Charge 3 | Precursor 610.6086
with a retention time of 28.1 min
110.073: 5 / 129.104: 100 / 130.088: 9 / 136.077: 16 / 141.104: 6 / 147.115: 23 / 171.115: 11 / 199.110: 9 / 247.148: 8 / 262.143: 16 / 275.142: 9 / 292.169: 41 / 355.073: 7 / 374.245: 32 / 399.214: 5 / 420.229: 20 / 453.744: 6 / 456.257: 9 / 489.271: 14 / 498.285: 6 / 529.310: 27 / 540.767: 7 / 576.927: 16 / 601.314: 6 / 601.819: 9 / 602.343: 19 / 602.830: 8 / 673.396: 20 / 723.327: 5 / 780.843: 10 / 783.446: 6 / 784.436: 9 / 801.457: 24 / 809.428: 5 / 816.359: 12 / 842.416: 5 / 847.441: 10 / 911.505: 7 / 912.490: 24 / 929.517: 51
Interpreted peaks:
imm(H): 110.073
y(1)-H2O: 129.104
y(1)-NH3: 130.088
imm(Y): 136.077
y(1): 147.115
a(2): 171.115
b(2): 199.110
y(2): 262.143
y(9)^2+: 540.767
y(15)^3+: 576.927
y(12)^2+: 723.327
y(13)^2+: 780.843
y(14)^2+: 816.359
y(7): 842.416
Peptide call: TPADSYDTHTHLNDDK (0.90)
Molecular formula: C76H112N22O31
Error: +9.6 ppm
Share of listed intensity explained: 39%
Cleavages seen: 8 of 15
Neutral mass: 1828.804 Da
Stretches of unproven order: S5-D7, T8-H9, T10-D14

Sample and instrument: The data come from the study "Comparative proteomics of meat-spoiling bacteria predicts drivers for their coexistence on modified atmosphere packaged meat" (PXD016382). The sample: material: bacterial cells; medium: meat simulation medium; time: exponential growth phase. Protease: trypsin. Setup: Q Exactive HF-X, HCD.